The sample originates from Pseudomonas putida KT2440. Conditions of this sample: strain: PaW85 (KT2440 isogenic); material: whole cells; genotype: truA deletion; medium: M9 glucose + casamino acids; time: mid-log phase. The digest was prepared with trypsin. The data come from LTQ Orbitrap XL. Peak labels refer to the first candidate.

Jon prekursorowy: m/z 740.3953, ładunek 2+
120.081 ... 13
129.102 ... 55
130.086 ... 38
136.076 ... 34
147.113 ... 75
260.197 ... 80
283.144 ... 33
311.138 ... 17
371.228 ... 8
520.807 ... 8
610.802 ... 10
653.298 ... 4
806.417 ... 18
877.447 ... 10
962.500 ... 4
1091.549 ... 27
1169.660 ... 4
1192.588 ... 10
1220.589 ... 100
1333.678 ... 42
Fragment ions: y1 (147.113); y2 (260.197); y9++ (520.807); y10 (1169.660); b2 (311.138); b5 (653.298); b8 (962.500); b9 (1091.549); b10 (1220.589); b10++ (610.802); b11 (1333.678); y1-H2O (129.102); y1-NH3 (130.086); y3-H2O (371.228); a2 (283.144); imm(F) (120.081); imm(Y) (136.076)
Proposed peptide: YFEGRPVIEELK
Confidence in the match: 0.99
Mods: none | Molecular formula: C69H106N16O20 | Theoretical neutral mass: 1478.7769 Da | Precursor mass error: -0.6 ppm | Share of listed intensity explained: 94% | Bond coverage: 7 of 11 | Species: Pseudomonas putida | Neutral mass: 1478.776 Da | Order not fixed by the main ion series: Y1-F2, G4-R5, P6-I8